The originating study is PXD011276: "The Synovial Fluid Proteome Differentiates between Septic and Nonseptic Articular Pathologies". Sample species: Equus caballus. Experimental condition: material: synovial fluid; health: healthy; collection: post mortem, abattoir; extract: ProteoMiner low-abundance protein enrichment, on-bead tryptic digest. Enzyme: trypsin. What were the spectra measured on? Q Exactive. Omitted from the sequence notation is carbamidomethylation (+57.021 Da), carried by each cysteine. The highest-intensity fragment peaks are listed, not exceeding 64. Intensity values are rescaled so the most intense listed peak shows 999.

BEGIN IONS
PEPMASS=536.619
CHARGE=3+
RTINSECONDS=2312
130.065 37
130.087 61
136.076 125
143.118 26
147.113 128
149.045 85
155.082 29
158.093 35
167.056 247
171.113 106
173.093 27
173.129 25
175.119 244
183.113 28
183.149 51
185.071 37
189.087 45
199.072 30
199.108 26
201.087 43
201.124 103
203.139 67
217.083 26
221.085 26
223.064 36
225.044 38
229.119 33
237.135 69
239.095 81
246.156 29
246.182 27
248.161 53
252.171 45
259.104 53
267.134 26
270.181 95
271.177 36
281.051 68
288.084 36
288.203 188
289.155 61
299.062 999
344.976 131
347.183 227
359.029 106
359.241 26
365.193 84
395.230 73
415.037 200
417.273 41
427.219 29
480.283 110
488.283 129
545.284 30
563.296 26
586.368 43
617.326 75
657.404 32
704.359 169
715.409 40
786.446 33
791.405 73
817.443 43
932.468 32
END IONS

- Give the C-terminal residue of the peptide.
  It is arginine (R).

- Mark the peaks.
  y(1) 175.12, y(2) 288.20, y(4) 488.28, y(5) 617.33, y(6) 704.36, y(7) 817.44, y(8) 932.47, b(2) 237.14, b(3) 365.19, b(5) 563.30, b(7) 791.41, y(1)-17 158.09, y(2)-17 271.18, b(3)-18 347.18, b(5)-18 545.28, int. PTLD 427.22

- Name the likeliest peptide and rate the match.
  1. HVQPTLDLSEAELR: almost certain, 99%

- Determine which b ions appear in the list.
  b2, b3, b5 and b7.